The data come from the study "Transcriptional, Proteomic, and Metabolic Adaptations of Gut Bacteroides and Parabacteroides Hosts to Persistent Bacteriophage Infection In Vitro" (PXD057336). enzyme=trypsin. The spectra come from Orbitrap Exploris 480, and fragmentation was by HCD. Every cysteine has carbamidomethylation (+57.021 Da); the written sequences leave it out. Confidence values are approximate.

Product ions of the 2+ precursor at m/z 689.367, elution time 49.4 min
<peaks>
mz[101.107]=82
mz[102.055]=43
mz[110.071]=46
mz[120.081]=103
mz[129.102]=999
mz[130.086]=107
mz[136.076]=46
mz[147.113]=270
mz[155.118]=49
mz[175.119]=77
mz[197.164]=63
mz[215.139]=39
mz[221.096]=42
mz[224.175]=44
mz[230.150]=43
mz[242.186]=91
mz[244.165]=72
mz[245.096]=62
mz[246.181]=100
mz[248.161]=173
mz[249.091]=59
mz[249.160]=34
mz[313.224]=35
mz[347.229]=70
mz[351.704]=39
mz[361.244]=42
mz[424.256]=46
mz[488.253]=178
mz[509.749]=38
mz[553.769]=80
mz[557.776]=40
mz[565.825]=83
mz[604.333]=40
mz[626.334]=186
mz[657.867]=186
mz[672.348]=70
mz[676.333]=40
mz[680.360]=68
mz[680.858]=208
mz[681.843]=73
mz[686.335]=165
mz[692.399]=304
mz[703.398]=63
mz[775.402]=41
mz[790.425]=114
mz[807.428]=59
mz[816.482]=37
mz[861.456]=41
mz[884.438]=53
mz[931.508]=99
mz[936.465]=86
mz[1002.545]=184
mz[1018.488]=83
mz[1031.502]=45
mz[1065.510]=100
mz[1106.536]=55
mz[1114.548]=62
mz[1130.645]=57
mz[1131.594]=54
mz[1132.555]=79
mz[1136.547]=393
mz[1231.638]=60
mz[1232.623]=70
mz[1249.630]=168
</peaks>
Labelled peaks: 147.113 y1 | 246.181 y2 | 347.229 y3 | 692.399 y6 | 807.428 y7 | 936.465 y8 | 1065.510 y9 | 1136.547 y10 | 1249.630 y11 | 242.186 b2 | 313.224 b3 | 686.335 b6 | 884.438 b8 | 1031.502 b9 | 1132.555 b10 | 129.102 y1-H2O | 130.086 y1-NH3 | 224.175 b2-H2O | 424.256 b4-H2O | 1114.548 b10-H2O | 557.776 b10-H2O^2+ | 101.107 a1 | 680.360 parent-H2O^2+ | 680.858 parent-NH3^2+ | 102.055 imm(E) | 120.081 imm(F)
Proposed sequence: KLAEEDPTFTVK
Posterior probability: 99%
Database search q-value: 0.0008
Specificity: one end was not made by the enzyme
Stretches of unproven order: P7-T8